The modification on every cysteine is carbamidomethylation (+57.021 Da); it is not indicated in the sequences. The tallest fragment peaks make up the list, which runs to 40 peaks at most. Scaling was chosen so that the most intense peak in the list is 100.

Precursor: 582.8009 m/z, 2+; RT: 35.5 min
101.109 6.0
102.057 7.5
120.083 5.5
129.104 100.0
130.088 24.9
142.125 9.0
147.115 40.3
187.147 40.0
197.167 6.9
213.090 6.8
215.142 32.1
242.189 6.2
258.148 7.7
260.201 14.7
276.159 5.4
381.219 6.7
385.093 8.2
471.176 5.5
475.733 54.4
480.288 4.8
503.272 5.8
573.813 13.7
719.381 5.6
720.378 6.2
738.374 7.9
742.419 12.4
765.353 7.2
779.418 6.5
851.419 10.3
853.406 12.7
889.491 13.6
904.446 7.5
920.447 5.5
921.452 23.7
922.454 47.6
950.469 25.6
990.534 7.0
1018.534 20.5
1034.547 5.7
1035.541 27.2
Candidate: LTPDEEVYAK (confident)
Modifications: none; Formula: C52H81N11O19; Monoisotopic mass: 1163.5710 Da; Precursor mass error: +13.9 ppm; Explained intensity: 55%; Bond coverage: 6 of 9; Precursor neutral mass: 1163.587 Da
Peak assignments: y1 +K 147.115 | y3 +YA 381.219 | y4 +V 480.288 | y6 +EE 738.374 | y7 +D 853.406 | y8 +P 950.469 | y8^2 475.733 | b2 +LT 215.142 | y1-H2O 129.104 | y1-NH3 130.088 | a2 187.147 | int PDEE 471.176 | immonium K 101.109 | immonium E 102.057

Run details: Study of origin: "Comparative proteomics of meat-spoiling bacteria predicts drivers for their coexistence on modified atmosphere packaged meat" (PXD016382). The sample: material: bacterial cells; medium: meat simulation medium; time: exponential growth phase. Digestion enzyme: trypsin. Acquired on Q Exactive HF-X with HCD.